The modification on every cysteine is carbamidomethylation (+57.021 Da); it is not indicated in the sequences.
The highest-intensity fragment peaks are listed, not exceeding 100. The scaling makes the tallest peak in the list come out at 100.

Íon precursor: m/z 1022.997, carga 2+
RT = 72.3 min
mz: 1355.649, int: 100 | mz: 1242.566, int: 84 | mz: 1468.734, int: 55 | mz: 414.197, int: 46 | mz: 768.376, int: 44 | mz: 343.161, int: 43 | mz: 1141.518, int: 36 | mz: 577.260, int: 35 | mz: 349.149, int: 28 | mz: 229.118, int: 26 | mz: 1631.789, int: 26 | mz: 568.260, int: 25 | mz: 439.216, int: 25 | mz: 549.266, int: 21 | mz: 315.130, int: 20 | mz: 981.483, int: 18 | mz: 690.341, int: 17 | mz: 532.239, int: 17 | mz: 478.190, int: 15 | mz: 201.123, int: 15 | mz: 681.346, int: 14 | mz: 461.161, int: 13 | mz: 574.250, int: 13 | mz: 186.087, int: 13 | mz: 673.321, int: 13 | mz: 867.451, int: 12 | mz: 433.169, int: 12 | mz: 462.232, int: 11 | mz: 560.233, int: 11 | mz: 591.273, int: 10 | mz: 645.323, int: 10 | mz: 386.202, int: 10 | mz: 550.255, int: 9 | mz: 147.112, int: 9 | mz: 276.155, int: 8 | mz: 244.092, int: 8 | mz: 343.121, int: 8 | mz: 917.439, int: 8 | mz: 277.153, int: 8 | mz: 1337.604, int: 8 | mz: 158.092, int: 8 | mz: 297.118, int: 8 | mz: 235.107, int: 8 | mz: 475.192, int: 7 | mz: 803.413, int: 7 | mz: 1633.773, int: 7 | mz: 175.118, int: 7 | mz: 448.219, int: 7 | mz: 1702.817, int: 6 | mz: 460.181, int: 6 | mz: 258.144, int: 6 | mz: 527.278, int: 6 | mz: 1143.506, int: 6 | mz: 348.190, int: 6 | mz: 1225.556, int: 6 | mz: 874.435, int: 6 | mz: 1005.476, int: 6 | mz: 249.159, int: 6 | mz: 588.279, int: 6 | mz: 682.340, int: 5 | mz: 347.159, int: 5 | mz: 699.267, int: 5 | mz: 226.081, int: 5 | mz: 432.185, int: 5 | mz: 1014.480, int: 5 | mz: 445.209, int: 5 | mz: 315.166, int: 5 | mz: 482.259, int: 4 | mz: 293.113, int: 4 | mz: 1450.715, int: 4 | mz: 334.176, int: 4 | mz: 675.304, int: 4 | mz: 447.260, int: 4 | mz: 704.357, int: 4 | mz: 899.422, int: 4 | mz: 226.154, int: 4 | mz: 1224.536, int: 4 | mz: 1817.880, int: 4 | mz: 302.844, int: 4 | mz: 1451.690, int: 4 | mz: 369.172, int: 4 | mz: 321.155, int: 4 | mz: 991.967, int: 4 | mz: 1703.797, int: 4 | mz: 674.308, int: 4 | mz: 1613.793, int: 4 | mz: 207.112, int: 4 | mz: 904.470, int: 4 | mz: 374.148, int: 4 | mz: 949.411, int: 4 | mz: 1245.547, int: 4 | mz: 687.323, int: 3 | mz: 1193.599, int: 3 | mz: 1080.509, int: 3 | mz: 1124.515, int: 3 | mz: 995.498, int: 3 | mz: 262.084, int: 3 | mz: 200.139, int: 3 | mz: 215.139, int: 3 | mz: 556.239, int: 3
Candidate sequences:
#1 VENAYILTCNVSLEYEK, almost certain
Mods: only the fixed ones
Molecular formula: C90H141N21O31S
Monoisotopic mass: 2043.9823 Da
Matched intensity: 76%
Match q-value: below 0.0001
Protein's organism: Mus musculus
Measured neutral mass: 2043.979 Da
Residues the ladder does not order: V1-E2
Assigned peaks: y1+ 147.112, int NA-CO 158.092, int NA 186.087, a2+ 201.123, int AY-CO 207.112, int LT 215.139, int EN-H2O 226.081, b2+ 229.118, int AY 235.107, int EN 244.092, int YI-CO 249.159, y2-H2O+ 258.144, int TC 262.084, y2+ 276.155, int YI 277.153, int EY 293.113, int ENA-H2O 297.118, int ENA 315.130, a3+ 315.166, b3+ 343.161, int AYI 348.190, int NAY 349.149, int CNV 374.148, a4+ 386.202, b4+ 414.197, y3+ 439.216, int NAYI 462.232, int TCNV 475.192, int ENAY 478.190, a5+ 549.266, y4-H2O+ 550.255, b5-NH3+ 560.233, y4+ 568.260, b5+ 577.260, b6-NH3+ 673.321, y5+ 681.346, b6+ 690.341, y6+ 768.376, y7+ 867.451, b8+ 904.470, y8+ 981.483, precursor-NH3++ 1014.480, y9+ 1141.518, y10-H2O+ 1224.536, y10+ 1242.566, y11+ 1355.649, y12-H2O+ 1450.715, y12-NH3+ 1451.690, y12+ 1468.734, y13-H2O+ 1613.793, y13+ 1631.789, y14+ 1702.817

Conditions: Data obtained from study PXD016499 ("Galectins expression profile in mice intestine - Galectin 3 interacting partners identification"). The sample material stems from Mus musculus. Sample conditions: strain: C57BL/6; material: jejunum enterocytes. For digestion, trypsin was used. The data were collected using HCD fragmentation.